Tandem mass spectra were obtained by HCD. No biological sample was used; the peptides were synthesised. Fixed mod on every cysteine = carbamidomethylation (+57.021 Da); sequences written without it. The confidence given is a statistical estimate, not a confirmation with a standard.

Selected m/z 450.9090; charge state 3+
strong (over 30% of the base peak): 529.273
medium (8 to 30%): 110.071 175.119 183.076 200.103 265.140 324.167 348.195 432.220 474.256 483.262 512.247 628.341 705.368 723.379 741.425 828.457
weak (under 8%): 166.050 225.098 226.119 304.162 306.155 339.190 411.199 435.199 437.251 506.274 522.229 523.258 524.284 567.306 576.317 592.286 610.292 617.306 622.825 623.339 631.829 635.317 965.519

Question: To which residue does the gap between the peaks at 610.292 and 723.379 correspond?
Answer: Observed 113.087, residue mass 113.084, matched to leucine or isoleucine (L/I).

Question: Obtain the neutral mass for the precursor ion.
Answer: 1349.705 Da; that is (m/z − 1.00728) times 3.

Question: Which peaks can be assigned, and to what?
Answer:
- 110.071: imm H
- 175.119: y1
- 183.076: b2-NH3
- 200.103: b2
- 225.098: internal HS
- 226.119: internal PQ
- 265.140: y4²⁺
- 304.162: y2
- 306.155: internal SVH-H2O
- 324.167: internal SVH
- 411.199: internal SVHS
- 432.220: y3
- 437.251: internal VHSL
- 474.256: y8-H2O²⁺
- 483.262: y8²⁺
- 512.247: y4-NH3
- 523.258: b5
- 524.284: b10²⁺
- 529.273: y4
- 567.306: y10-H2O²⁺
- 576.317: y10²⁺
- 592.286: b6-H2O
- 610.292: b6
- 628.341: y5
- 631.829: y11-NH3²⁺
- 705.368: b7-H2O
- 723.379: b7
- 741.425: y6
- 828.457: y7
- 965.519: y8

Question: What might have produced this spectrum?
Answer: AQSVHSLVPQER
How sure: high, 99%
Also possible: none found

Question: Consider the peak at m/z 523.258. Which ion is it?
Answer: Peak at m/z 523.258, assigned b5: the first 5 residues (AQSVH), charge 1+.

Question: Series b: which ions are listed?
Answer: b2, b5, b6, b7 and b10.

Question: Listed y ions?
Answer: y1, y2, y3, y4, y5, y6, y7, y8 and y10.

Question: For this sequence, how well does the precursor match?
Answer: The m/z calculates to 450.9090, so the error is 0.0 ppm.